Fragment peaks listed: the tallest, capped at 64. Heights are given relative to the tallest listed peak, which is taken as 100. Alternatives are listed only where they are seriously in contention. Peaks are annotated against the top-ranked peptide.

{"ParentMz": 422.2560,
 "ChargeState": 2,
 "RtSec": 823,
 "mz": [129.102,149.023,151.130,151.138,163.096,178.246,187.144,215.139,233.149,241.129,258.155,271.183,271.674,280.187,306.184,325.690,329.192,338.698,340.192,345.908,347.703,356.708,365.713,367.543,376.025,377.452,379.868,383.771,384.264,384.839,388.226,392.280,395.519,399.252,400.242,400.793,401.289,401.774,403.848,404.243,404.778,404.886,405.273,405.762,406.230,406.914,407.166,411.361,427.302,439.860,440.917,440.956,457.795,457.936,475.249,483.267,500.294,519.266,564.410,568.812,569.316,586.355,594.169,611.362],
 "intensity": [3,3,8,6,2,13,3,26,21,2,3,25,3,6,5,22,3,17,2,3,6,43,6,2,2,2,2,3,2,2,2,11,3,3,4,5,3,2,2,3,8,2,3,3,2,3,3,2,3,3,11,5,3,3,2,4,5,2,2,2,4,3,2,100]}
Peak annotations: 215.139 y2-H2O | 233.149 y2 | 241.129 b2-NH3 | 258.155 b2 | 306.184 b6++ | 329.192 b3 | 347.703 b7-H2O++ | 356.708 b7++ | 483.267 b5 | 586.355 y6 | 611.362 b6
Candidate peptides: {"TRAPGKTL": 0.99}
Modifications: none
Elemental formula: C36H66N12O11
Monoisotopic mass: 842.4974 Da
Precursor mass error: +0.1 ppm
Protein match: Probable E3 ubiquitin-protein ligase HERC6 (HERC6, Q8IVU3)
Location: 369-376
Species: Homo sapiens
Precursor neutral mass: 842.497 Da

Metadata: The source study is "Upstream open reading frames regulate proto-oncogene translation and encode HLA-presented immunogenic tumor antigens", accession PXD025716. Sample from Homo sapiens. Conditions of this sample: material: CD34-enriched hematopoietic progenitor cells from mobilized blood; clinical group: benign (no hematological malignancy); extract: HLA class I peptides (W6/32 immunoaffinity); method: nano-LC-MS/MS, Orbitrap Fusion Lumos, CID, positive. Data were acquired on peptides that had not been treated with a protease. The experiment used CID for fragmentation.